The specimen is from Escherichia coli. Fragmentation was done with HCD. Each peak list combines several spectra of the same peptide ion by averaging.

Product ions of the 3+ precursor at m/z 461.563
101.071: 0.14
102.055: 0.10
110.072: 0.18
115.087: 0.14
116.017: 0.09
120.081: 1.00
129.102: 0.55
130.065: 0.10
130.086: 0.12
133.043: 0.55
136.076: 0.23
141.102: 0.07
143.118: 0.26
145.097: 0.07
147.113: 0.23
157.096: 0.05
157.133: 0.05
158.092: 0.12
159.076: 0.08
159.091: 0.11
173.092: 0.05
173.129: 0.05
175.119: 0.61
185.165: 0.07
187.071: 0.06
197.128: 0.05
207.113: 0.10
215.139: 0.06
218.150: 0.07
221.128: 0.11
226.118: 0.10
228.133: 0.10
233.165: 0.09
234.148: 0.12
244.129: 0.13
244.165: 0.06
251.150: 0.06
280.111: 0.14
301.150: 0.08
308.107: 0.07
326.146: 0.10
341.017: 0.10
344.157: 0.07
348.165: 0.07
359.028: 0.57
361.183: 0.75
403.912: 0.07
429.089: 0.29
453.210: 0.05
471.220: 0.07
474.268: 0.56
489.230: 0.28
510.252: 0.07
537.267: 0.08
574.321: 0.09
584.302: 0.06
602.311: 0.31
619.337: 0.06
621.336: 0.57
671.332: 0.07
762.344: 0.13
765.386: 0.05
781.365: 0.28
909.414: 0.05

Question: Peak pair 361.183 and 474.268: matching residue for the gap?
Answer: That is a gap of 113.085, so it matches leucine or isoleucine (L/I) (residue mass 113.084).

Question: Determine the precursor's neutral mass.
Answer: Mass (neutral) 1381.667 Da, computed as (m/z − 1.00728) × 3.

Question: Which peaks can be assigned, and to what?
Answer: 175.119 y1, 361.183 y3, 474.268 y4, 621.336 y5, 781.365 y6, 244.129 b2, 489.230 b5, 602.311 b6, 762.344 b7, 909.414 b8, 158.092 y1-NH3, 344.157 y3-NH3, 226.118 b2-H2O, 471.220 b5-H2O, 584.302 b6-H2O, 574.321 a6, 159.076 internal TG, 187.071 internal GE, 280.111 internal C[Carbamidomethyl]F-CO, 308.107 internal C[Carbamidomethyl]F, 102.055 immonium E, 120.081 immonium F, 133.043 immonium C(cam)

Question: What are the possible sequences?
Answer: KDSTGIC[Carbamidomethyl]FIGER [99%]